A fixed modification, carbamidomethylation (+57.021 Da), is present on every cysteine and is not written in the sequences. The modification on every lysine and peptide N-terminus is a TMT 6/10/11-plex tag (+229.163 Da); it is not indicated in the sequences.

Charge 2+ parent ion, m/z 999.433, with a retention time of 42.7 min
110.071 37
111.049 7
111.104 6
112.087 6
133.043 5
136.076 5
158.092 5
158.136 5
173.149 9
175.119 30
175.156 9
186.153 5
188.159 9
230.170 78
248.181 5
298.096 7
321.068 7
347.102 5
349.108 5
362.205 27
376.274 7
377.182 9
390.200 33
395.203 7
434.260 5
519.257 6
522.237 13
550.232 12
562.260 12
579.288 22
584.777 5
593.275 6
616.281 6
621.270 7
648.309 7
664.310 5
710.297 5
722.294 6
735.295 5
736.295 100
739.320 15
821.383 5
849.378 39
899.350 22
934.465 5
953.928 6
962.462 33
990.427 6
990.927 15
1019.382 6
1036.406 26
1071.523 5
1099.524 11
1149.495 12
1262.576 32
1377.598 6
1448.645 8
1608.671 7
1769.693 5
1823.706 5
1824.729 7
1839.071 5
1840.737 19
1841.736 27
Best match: CCADLLHCCPSGYR
Est. probability: 99%
Molecular formula: C78[13C]4H129N24[15N]O25S4
Explained intensity: 79%
Bond coverage: 11 of 13
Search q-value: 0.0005
Measured neutral mass: 1996.851 Da
Specificity: one end was not made by the enzyme
Annotated peaks: {"175.119": "y1", "395.203": "y3", "579.288": "y5", "739.320": "y6", "899.350": "y7", "1036.406": "y8", "1149.495": "y9", "1262.576": "y10", "1377.598": "y11", "1448.645": "y12", "1608.671": "y13", "390.200": "b1", "550.232": "b2", "621.270": "b3", "736.295": "b4", "849.378": "b5", "962.462": "b6", "1099.524": "b7", "710.297": "b9²⁺", "158.092": "y1-NH3", "562.260": "y5-NH3", "722.294": "y6-NH3", "1019.382": "y8-NH3", "362.205": "a1", "522.237": "a2", "593.275": "a3", "821.383": "a5", "934.465": "a6", "1071.523": "a7", "990.427": "p-H2O²⁺", "990.927": "p-NH3²⁺", "298.096": "internal HC", "321.068": "internal CC", "347.102": "internal CAD", "110.071": "H immonium", "112.087": "R-NH3 immonium", "133.043": "C(cam) immonium", "136.076": "Y immonium", "230.170": "whole tag"}

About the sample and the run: The sample was taken from Oreochromis niloticus niloticus. Recorded for this sample: fraction: 10. Digested with trypsin. MS2 spectra: HCD, acquired on Q Exactive.